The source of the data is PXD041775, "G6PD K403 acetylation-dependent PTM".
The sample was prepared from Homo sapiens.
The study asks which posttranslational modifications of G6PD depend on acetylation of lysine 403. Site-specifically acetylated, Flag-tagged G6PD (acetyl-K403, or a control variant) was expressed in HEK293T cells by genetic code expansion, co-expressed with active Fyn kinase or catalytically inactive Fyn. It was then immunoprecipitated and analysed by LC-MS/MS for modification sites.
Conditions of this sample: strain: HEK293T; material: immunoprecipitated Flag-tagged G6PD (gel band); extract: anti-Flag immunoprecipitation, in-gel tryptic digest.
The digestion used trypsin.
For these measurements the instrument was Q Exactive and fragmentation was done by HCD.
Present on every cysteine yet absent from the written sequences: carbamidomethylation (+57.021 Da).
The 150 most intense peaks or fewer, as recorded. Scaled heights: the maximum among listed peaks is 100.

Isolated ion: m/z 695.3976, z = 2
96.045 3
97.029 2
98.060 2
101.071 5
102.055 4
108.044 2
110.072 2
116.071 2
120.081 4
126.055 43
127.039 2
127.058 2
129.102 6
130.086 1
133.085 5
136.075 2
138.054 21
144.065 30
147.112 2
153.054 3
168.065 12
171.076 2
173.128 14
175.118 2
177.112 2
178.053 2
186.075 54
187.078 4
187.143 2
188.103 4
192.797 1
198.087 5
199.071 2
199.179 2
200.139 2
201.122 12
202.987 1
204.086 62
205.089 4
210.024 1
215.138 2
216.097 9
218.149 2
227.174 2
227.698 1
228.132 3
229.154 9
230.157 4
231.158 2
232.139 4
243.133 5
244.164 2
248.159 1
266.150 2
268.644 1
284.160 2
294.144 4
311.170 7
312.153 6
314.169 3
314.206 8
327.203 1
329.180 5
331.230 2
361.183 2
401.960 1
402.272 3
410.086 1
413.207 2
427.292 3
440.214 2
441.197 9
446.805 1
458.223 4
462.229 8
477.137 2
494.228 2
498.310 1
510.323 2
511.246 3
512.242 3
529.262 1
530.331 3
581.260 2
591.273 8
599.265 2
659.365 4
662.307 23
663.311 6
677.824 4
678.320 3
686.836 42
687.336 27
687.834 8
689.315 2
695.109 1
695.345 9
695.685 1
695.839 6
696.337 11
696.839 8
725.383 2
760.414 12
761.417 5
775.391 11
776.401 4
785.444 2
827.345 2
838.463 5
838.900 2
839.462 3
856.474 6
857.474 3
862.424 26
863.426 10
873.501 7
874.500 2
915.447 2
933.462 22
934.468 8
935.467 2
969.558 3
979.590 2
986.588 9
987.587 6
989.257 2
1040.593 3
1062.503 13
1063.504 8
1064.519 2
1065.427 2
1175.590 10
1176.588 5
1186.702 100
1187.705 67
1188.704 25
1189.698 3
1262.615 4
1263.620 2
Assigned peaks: imm(Q) at 101.071, imm(E) at 102.055, y1-18 at 129.102, oxonium HexNAc fragment at 138.054, oxonium HexNAc fragment at 144.065, y1 at 147.112, oxonium HexNAc-2H2O at 168.065, a2 at 173.128, oxonium HexNAc-H2O at 186.075, oxonium HexNAc-H2O isotope at 187.078, LT-28 internal at 187.143, IL-28 internal at 199.179, y2-18 at 200.139, b2 at 201.122, oxonium HexNAc at 204.086, oxonium HexNAc isotope at 205.089, LT internal at 215.138, y2 at 218.149, IL internal at 227.174, b3 at 314.206, y3 at 331.230, y4 at 402.272, b4 at 427.292, b5-18 at 510.323, y5 at 530.331, y6 at 659.365, y7 at 760.414, y7 isotope at 761.417, b7 at 785.444, b8-18 at 838.463, b8-18 isotope at 839.462, b8 at 856.474, b8 isotope at 857.474, y8 at 873.501, y8 isotope at 874.500, b9 at 969.558, y9 at 986.588, y9 isotope at 987.587, b10 at 1040.593, Y0 at 1186.702, Y0 isotope at 1187.705, Y0 2nd isotope at 1188.704, Y0 3rd isotope at 1189.698
Suggested sequence: SILLTEQALAK and O-linked sugar of composition HexNAc1 (+203.079 Da), position not fixed by the fragments
ID confidence: high